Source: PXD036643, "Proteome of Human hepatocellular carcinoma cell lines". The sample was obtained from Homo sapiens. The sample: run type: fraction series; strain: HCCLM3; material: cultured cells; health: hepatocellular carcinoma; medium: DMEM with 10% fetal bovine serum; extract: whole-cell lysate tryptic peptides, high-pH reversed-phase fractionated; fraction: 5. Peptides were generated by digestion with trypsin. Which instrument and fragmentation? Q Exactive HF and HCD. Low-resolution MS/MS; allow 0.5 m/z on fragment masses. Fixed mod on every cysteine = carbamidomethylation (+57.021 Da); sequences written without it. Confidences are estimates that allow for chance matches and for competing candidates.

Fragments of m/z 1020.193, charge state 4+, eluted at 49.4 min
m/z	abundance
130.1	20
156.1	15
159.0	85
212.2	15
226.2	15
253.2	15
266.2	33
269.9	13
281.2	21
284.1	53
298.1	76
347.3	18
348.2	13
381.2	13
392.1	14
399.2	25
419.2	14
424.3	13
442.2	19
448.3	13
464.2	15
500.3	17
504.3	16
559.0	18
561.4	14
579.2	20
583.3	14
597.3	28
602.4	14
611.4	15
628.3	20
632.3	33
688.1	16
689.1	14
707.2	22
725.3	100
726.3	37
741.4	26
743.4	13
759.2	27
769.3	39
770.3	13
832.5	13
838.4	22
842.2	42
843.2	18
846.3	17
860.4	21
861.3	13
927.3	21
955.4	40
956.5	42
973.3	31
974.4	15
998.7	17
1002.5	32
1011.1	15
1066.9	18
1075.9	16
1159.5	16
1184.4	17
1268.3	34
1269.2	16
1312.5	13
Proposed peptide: CHTCEATLWPGGYEQHPGDGHFYCLQHLPQTDHK selected as M+1
Probability: 85%
Elemental formula: C178H250N52O54S3
Theoretical neutral mass: 4075.7577 Da
Protein match: [F-actin]-monooxygenase MICAL1 (MICAL1, Q8TDZ2)
Location: 724-757
Organism: Homo sapiens
Residues whose order the peaks leave open: C1-H2, T3-E5, P10-H16, P17-G18, D19-H27, T31-D32, H33-K34
Fragment assignments:
130.1	y1-NH3
159.0	immonium W
266.2	y2-H2O
284.1	y2
298.1	b2
399.2	y3 or b3
500.3	y4
628.3	y5
688.1	b5
725.3	y6
726.3	y6 13C
759.2	b6
838.4	y7
842.2	b7-H2O
843.2	b7-H2O 13C
860.4	b7
861.3	b7 13C
955.4	b8-H2O or b16-H2O²⁺
973.3	b8
974.4	b8 13C
998.7	y16²⁺
1075.9	y18²⁺
1159.5	b9